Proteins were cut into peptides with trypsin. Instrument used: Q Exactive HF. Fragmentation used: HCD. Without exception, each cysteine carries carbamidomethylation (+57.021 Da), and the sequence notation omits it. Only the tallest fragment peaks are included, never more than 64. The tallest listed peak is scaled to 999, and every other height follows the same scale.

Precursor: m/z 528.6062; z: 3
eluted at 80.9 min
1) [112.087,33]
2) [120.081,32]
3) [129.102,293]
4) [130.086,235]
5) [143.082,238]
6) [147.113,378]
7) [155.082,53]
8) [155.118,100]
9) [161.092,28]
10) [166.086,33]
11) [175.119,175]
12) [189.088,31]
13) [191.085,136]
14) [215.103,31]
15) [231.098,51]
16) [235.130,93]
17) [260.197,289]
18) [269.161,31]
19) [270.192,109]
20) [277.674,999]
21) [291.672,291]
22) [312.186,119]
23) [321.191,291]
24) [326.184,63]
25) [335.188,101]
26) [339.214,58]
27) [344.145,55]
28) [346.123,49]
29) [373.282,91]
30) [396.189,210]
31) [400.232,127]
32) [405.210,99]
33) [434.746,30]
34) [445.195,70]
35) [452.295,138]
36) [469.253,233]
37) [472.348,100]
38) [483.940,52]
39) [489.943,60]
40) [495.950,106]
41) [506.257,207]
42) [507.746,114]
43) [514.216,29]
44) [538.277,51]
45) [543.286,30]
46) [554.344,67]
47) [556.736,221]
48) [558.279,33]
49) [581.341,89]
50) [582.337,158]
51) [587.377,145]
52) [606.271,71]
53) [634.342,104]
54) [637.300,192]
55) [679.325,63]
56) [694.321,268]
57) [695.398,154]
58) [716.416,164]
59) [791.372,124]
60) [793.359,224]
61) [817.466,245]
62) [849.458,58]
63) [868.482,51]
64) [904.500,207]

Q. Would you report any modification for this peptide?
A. Yes, record phosphorylation on S4.

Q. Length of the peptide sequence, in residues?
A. It has 13 residues.

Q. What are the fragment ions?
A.
* 147.113 = y1+
* 260.197 = y2+
* 373.282 = y3+
* 472.348 = y4+
* 587.377 = y5+
* 716.416 = y6+
* 817.466 = y7+
* 904.500 = y8+
* 400.232 = b3+
* 556.736 = b9++
* 606.271 = b10++
* 129.102 = y1-H2O+
* 130.086 = y1-NH3+
* 469.253 = b4-H3PO4+
* 235.130 = b4-H3PO4++
* 582.337 = b5-H3PO4+
* 291.672 = b5-H3PO4++
* 335.188 = b6-H3PO4++
* 507.746 = b9-H3PO4++
* 495.950 = p-H3PO4+++
* 344.145 = internal EDV
* 346.123 = internal TED
* 445.195 = internal TEDV
* 112.087 = immonium R-NH3

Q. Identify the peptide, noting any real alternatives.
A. RKDS(ph)ISTEDVILK (confident, 99%)

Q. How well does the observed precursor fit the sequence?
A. The expected m/z is 528.6062, making the error 0.0 ppm.

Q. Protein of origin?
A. histone acetyltransferase (pcaf-1, Q9N3S7), residues 306 to 318.

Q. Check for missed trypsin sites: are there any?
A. 2 missed: after R1 and K2.

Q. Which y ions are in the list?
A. y1, y2, y3, y4, y5, y6, y7 and y8.